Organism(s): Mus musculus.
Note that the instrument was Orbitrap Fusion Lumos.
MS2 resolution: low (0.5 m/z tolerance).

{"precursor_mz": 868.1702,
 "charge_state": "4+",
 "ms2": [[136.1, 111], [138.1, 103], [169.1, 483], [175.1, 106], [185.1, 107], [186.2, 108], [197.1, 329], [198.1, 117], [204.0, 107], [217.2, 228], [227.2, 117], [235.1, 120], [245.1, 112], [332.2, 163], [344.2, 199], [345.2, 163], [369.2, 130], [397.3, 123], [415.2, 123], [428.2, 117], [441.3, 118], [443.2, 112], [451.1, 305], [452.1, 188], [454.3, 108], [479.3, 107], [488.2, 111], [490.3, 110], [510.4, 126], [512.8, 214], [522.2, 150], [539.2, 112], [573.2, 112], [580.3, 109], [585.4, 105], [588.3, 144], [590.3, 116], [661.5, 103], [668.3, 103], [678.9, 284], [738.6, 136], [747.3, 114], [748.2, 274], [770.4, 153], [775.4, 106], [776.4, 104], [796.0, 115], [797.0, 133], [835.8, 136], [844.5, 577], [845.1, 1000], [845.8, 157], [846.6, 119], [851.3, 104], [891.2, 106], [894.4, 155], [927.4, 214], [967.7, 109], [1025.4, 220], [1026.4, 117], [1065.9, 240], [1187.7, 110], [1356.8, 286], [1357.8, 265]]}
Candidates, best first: unidentified